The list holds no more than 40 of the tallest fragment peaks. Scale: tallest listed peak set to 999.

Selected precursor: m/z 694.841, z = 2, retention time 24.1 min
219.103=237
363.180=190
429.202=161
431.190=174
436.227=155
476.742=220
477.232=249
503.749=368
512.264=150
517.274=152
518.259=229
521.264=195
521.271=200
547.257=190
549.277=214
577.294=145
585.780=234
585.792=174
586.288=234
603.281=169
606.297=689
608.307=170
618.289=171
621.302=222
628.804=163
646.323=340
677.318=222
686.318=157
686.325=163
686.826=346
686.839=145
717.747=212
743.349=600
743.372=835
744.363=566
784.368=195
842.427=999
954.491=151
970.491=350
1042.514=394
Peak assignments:
m/z 606.297: y5
m/z 743.372: y6
m/z 842.427: y7
m/z 970.491: y8
m/z 521.264: y9++
m/z 585.792: y10++
m/z 621.302: y11++
m/z 547.257: b5
m/z 646.323: b6
m/z 363.180: y6-H2O++
m/z 476.742: y8-H2O++
m/z 477.232: y8-NH3++
m/z 512.264: y9-H2O++
m/z 686.325: prec-NH3++
What it could be:
- FAEAQVHQTMAR (0.99)
Modified residues: none
Chemical formula: C59H93N19O18S
Intensity explained: 45%
Cleavages seen: 7 of 11
Protein: VWFA domain-containing protein (NEF87_003241, A0ABY6HU61)
Neutral mass: 1387.667 Da
Stretches of unproven order: Q8-R12

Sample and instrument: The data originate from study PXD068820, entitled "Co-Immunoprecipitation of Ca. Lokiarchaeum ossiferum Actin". The origin of the sample is Candidatus Lokiarchaeum ossiferum. The sample: material: formaldehyde-crosslinked cell lysate; treatment: anti-Lokiactin antibody pull-down; extract: immunoprecipitation, on-bead digest. The proteins underwent trypsin digestion. Mass spectrometer: timsTOF HT.